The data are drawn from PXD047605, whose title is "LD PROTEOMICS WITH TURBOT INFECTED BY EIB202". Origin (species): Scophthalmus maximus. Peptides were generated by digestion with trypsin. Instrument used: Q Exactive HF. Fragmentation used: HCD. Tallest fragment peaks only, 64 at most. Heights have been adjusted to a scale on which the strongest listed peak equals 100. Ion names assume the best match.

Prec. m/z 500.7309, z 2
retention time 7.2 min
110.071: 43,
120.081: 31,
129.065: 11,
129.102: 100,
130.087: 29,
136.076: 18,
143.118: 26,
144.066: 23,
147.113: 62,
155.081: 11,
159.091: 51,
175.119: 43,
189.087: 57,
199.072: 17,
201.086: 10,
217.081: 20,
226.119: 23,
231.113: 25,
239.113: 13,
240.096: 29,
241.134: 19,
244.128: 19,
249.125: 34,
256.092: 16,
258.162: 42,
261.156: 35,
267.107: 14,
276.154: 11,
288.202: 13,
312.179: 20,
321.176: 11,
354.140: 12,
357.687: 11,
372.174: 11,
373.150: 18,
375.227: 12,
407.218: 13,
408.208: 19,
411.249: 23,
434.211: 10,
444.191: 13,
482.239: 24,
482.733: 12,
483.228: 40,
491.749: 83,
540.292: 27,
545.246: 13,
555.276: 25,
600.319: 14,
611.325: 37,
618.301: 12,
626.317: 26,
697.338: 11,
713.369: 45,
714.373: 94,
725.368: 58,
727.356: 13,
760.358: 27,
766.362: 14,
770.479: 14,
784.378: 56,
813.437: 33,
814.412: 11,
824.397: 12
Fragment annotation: Imm-F 120.081, y1-H2O 129.102, y1-NH3 130.087, y1 147.113, a2 189.087, b2-H2O 199.072, b2 217.081, b3-H2O 256.092, y3 321.176, y4 408.208, y9-H2O++ 434.211, y5 555.276, y6 626.317, y7 727.356, y8-H2O 766.362, y8 784.378
Best match: DTGTAFSSSK - very strong, 99%
PTMs: none
Chemical formula: C41H65N11O18
Intensity explained: 29%
Backbone bonds with an ion: 7 of 9
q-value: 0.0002
Observed mass: 999.447 Da